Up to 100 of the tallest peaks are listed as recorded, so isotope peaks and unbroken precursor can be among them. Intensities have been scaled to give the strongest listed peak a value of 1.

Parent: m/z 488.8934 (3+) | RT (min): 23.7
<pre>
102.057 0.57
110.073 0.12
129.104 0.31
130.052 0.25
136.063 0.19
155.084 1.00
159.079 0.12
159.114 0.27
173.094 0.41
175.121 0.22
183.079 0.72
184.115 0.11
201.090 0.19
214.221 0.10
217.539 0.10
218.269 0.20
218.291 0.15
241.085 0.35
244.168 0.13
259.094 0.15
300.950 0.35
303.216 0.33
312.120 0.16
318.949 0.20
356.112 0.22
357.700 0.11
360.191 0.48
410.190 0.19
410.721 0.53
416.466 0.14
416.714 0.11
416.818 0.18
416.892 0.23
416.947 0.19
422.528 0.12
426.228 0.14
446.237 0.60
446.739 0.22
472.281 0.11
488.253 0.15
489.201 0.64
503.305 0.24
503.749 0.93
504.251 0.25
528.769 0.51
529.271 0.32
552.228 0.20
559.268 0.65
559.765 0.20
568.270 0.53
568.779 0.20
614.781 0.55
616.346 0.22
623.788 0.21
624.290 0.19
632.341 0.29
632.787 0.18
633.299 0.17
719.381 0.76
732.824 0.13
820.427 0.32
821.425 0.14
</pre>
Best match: EAEEDATSEAEKR, confident
Molecular formula: C57H93N17O28; Error: +14.2 ppm; Share of listed intensity explained: 54%; Bonds covered: 10 of 12; Protein: Ribonuclease Y (rny, A0A9Q3XTL3); Residues: 175-187
Peak assignments:
| m/z | ion |
|---|---|
| 503.75 | y9^2+ |
| 719.38 | y6 |
| 183.08 | b2-18 |
| 559.27 | y10-18^2+ |
| 446.24 | y8^2+ |
| 102.06 | a1 |
| 410.72 | y7^2+ |
| 568.27 | y10^2+ |
| 360.19 | y6^2+ |
| 173.09 | a2 |
| 241.09 | int(EE-18) |
| 303.22 | y2 |
| 820.43 | y7 |
| 632.34 | y5 |
| 504.25 | y9^2+ 13C |
| 503.31 | y4 |
| 175.12 | y1 |
| 446.74 | y8^2+ 13C |
| 623.79 | y11-18^2+ |
| 559.77 | y10-18^2+ 13C |
| 624.29 | y11-18^2+ 13C |
| 201.09 | b2 |
| 632.79 | y11^2+ |
| 312.12 | b3-18 |
| 259.09 | int(EE) |
| 821.43 | y7 13C |

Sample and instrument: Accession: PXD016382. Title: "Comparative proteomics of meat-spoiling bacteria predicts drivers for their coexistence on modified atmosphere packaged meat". Recorded for this sample: material: bacterial cells; medium: meat simulation medium; time: exponential growth phase. Digestion protease: trypsin. Measured on Q Exactive HF-X (HCD).